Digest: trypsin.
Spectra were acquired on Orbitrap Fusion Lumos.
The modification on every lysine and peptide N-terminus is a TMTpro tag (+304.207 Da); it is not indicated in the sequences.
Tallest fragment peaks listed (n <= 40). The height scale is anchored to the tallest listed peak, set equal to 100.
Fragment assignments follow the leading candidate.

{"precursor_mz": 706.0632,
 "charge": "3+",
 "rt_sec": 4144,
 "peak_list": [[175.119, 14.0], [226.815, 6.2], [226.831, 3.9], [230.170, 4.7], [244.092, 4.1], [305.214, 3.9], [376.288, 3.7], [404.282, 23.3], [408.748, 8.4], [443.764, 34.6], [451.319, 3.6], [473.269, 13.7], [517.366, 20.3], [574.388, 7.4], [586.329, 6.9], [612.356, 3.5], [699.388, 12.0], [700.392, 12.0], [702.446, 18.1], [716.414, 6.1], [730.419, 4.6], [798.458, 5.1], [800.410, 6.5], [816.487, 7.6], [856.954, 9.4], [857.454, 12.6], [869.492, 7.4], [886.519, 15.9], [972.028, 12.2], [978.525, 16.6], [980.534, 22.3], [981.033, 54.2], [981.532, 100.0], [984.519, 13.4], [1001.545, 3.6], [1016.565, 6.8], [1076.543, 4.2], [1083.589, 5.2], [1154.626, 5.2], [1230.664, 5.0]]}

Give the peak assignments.
y8++ 443.764
b1 404.282
b2 517.366
b4 702.446
y8 886.519
y1 175.119
y9-NH3 984.519
y16++ M+1 857.454
precursor-NH3+++ 700.392
y6-NH3 699.388
y16++ 856.954
b5 816.487
b3 574.388
y8-NH3 869.492
y11++ 586.329
b7 1016.565
y15++ 800.410
y6 716.414
y10-NH3 1083.589
y11-NH3 1154.626
y7-NH3 798.458
b9 1230.664
int(NE) 244.092
tag ion 305.214
a1 376.288
y9 1001.545
y5-NH3 612.356

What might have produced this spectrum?
VIGQNEAVDAVSNAIRR [confident]